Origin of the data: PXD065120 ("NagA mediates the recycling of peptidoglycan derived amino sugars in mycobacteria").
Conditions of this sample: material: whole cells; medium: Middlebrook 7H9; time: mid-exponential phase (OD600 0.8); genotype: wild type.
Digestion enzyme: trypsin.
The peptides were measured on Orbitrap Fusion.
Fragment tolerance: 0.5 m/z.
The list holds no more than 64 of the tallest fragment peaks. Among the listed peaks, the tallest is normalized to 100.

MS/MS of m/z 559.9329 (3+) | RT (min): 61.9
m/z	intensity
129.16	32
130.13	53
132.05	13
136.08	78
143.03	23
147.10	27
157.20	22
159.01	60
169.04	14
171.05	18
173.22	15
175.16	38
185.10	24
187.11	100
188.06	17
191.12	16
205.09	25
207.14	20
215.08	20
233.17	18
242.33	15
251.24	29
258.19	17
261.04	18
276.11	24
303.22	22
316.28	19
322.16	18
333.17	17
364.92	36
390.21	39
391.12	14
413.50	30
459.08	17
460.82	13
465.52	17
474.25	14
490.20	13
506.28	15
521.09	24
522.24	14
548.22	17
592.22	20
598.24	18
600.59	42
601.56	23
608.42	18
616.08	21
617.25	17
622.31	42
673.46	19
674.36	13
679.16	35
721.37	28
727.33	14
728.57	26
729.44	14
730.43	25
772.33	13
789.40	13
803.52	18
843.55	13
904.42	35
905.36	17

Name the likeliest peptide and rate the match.
YWLHNGWVTMGGEK
Certainty: secure

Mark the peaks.
y1: 147.10
y2: 276.11
y3: 333.17
y4: 390.21
y6: 622.31
y7: 721.37
y11²⁺: 608.42
b11²⁺: 673.46
y1-H2O: 129.16
y1-NH3: 130.13
y2-H2O: 258.19
a2: 322.16
imm. Y: 136.08
imm. W: 159.01
y4 13C: 391.12

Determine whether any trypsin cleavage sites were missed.
Missed cleavages: none.

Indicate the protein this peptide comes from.
Cysteine--tRNA ligase (cysS, A0R558), residues 263 to 276.

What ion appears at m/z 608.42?
The ion observed at m/z 608.42 is y11²⁺. It represents the last 11 residues (HNGWVTMGGEK), charge 2+.

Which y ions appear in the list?
y1, y2, y3, y4, y6, y7 and y11.